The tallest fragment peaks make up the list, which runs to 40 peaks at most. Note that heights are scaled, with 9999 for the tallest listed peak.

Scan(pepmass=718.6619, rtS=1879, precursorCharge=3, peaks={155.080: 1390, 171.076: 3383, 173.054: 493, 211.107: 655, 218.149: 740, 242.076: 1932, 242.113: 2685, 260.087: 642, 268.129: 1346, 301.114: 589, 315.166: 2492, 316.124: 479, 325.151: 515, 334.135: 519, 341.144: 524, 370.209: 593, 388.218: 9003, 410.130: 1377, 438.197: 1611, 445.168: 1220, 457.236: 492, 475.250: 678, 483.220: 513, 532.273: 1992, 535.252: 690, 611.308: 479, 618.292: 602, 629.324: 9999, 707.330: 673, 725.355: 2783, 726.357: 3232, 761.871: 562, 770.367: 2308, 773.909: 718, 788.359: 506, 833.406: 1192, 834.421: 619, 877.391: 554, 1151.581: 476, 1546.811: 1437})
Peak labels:
m/z 629.324: y_7
m/z 388.218: y_4
m/z 171.076: int(P[Oxidation]G)
m/z 242.113: int(QP[Oxidation])
m/z 315.166: y_7^2
m/z 770.367: y_17^2
m/z 532.273: y_6
m/z 242.076: b_3-18
m/z 438.197: int(P[Oxidation]GPP[Oxidation]G)
m/z 155.080: int(GP)
m/z 268.129: int(P[Oxidation]GP)
m/z 445.168: b_5
m/z 833.406: y_9
m/z 218.149: y_2
m/z 535.252: int(P[Oxidation]GPP[Oxidation]GP)
m/z 475.250: y_5
m/z 211.107: int(PP[Oxidation])
m/z 260.087: b_3
m/z 370.209: y_4-18
m/z 301.114: int(DGQ)
m/z 325.151: int(GPP[Oxidation]G)
m/z 483.220: int(PGSP[Oxidation]GA)
m/z 173.054: int(DG)
m/z 457.236: y_5-18
m/z 611.308: y_7-18
Plausible peptides:
- GSDGQP[Oxidation]GPP[Oxidation]GPP[Oxidation]GTAGFPGSP[Oxidation]GAK	0.30
Measured neutral mass: 2152.964 Da

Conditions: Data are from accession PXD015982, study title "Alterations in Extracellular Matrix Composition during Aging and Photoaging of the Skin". The sample analysed here came from Homo sapiens. The study examines how intrinsic aging and photoaging change the proteomic composition of the human dermal extracellular matrix. Skin from six donors in two groups (likely young and aged) was sampled at the hip, the inner arm (sun-protected) and the forearm (sun-exposed). Each sample was split into sequential cellular, soluble ECM and insoluble ECM fractions, which were analysed separately. Sample details: material: skin, forearm (sun-exposed); extract: insoluble ECM fraction (CNBr digest). Digestion enzyme: trypsin. MS/MS acquired on LTQ Orbitrap Velos.